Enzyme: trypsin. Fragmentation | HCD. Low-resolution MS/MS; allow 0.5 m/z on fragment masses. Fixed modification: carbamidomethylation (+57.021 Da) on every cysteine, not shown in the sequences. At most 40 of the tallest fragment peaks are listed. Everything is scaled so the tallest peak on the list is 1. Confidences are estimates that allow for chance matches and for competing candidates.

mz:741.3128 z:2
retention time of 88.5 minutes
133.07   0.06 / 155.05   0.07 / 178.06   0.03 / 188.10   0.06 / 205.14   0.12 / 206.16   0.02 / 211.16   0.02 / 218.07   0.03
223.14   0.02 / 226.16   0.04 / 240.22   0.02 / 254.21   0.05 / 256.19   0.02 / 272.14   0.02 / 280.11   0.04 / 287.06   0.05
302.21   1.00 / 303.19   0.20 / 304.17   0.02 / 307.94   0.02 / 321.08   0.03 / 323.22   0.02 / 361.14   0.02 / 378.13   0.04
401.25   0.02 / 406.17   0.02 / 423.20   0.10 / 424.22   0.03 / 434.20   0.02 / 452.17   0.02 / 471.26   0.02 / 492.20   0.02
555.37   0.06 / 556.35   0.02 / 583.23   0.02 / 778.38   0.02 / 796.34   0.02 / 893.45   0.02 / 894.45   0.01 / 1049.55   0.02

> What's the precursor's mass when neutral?
1480.611 Da = 2 × (m/z − 1.00728).

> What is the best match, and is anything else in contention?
{"GCCFDSSIPGVPW": 0.99}

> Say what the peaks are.
- y1-NH3, 188.10
- y1, 205.14
- b2, 218.07
- y2, 302.21
- b3, 378.13
- y3, 401.25
- y5, 555.37
- y5 M+1, 556.35

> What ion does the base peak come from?
The ion y2 gives the peak at m/z 302.21; it corresponds to the last 2 residues (PW), charge 1+.

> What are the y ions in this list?
y1, y2, y3 and y5.

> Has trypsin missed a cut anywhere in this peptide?
Missed cleavages: none.